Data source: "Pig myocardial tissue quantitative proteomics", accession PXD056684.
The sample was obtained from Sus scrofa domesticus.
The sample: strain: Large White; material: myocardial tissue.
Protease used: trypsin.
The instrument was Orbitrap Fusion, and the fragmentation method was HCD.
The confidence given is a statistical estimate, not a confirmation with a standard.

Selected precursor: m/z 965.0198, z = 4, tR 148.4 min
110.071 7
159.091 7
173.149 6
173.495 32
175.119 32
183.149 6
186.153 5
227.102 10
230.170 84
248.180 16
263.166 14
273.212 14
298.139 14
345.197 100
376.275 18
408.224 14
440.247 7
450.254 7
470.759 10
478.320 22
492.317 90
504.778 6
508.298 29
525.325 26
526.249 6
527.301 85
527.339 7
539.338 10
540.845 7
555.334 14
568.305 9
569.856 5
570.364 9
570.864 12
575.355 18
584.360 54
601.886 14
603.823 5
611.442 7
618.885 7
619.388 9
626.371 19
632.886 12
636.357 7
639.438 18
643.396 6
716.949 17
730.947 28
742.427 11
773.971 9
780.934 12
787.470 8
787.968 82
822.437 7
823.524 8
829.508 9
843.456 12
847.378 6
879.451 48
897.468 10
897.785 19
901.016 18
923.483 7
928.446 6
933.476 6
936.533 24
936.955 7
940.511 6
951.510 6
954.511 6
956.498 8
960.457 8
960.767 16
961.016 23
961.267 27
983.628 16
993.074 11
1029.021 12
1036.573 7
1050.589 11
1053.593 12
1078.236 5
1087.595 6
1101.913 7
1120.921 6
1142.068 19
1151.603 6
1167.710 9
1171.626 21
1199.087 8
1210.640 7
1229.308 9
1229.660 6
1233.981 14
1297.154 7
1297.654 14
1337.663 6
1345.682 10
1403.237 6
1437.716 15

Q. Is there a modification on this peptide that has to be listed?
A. Yes, it carries a TMT 6/10/11-plex tag on the N-terminus and a TMT 6/10/11-plex tag on K5.

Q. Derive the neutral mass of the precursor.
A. 3856.050 Da, found by subtracting 1.00728 from the m/z and multiplying the difference by 4.

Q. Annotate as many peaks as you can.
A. 175.12: y1 +R, 525.33: y4 +PPR, 263.17: y4++, 940.51: y7 +TWQ, 470.76: y7++, 1053.59: y8 +L, 527.30: y8++, 879.45: y15++, 936.96: y16++ +D, 1029.02: y18++ +AI, 1142.07: y20++ +PE, 1199.09: y21++ +N, 1297.15: y23++ +PV, 1345.68: y24++ +P, 1437.72: y26++ +PS, 1171.63: y30+++, 345.20: b1 +(+229.16)-D, 555.33: b3 +PI, 626.37: b4 +A, 983.63: b5 +K(+229.16), 492.32: b5++, 540.85: b6++ +P, 1167.71: b7 +S, 584.36: b7++, 632.89: b8++ +P, 730.95: b10++ +PV, 787.97: b11++ +N, 901.02: b13++ +PE, 936.53: b14++ +A, 993.07: b15++ +I, 1050.59: b16++ +D, 508.30: y4-NH3, 636.36: y5-NH3, 822.44: y6-NH3, 923.48: y7-NH3, 1036.57: y8-NH3, 1151.60: y9-NH3, 928.45: y16-NH3++, 575.36: b7-H2O++, 527.34: a3, 960.77: precursor-NH3++++, 227.10: internal-PE, 298.14: internal-PEA, 408.22: internal-PPVN, 526.25: internal-PEAID, 639.44: internal-PIAK(+229.16), 823.52: internal-PIAK(+229.16)PS, 159.09: immonium W, 230.17: whole tag, 961.02: precursor-NH3++++ isotope, 961.27: precursor-NH3++++ 2nd isotope, 1297.65: y23++ isotope

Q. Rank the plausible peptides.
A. (+229.16)-DPIAK(+229.16)PSPPVNPEAIDTTSNSVDLTWQPPRR 99%

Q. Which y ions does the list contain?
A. y1, y4, y7, y8, y15, y16, y18, y20, y21, y23, y24, y26 and y30.

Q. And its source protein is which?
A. Titin (A0A480SN35), residues 11883 to 11913; it is shared, with other genes numbering 19.

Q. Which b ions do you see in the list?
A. b1, b3, b4, b5, b6, b7, b8, b10, b11, b13, b14, b15 and b16.